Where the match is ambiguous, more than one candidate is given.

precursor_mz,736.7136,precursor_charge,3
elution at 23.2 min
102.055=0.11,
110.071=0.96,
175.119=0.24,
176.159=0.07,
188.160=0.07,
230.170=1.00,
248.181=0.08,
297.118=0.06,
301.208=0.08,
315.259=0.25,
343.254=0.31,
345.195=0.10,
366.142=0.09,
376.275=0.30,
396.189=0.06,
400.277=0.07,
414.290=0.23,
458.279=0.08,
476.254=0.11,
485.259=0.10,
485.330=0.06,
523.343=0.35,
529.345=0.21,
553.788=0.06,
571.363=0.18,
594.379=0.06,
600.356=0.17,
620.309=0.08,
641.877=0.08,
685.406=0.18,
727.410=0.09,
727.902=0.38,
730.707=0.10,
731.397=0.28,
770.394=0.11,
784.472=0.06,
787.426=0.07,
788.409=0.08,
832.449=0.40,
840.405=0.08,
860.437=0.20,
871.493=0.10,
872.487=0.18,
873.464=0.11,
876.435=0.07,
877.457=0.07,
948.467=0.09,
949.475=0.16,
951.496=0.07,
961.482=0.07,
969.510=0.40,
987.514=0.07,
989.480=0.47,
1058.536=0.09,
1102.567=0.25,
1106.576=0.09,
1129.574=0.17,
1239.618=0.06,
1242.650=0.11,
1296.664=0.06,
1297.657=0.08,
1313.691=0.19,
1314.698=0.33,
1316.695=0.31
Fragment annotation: 102.06 imm E | 110.07 imm H | 175.12 y(1)+ | 230.17 whole tag | 345.20 b(1)+ | 458.28 b(2)+ | 476.25 y(8)-H2O++ | 485.26 y(8)++ | 529.35 y(4)+ | 553.79 y(9)++ | 571.36 b(3)+ | 620.31 b(8)++ | 730.71 prec-H2O+++ | 731.40 b(4)+ | 832.45 y(7)+ | 840.41 b(12)++ | 860.44 b(5)+ | 951.50 y(8)-H2O+ | 961.48 a(6)+ | 969.51 y(8)+ | 989.48 b(6)+ | 1102.57 b(7)+ | 1106.58 y(9)+ | 1239.62 b(8)+
Match: [+229.1629]-DLLC[+57.0215]EELHHTSDQLIR (confidence 0.99)
Mods: a TMT 6/10/11-plex tag on the N-terminus and carbamidomethylation on C4; Chemical formula: C91[13C]4H155N26[15N]O31S; Theoretical neutral mass: 2207.1208 Da; Share of listed intensity explained: 51%; Backbone bonds with an ion: 11 of 15; Taxon: Gallus gallus; Observed mass: 2207.119 Da

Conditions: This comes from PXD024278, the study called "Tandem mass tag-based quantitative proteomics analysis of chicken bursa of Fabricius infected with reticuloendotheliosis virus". Sample: Gallus gallus. Experimental condition: strain: specific-pathogen-free chicken; material: bursa of Fabricius; fraction: 5. Proteolysis: trypsin. Acquisition details: instrument Q Exactive Plus, fragmentation HCD.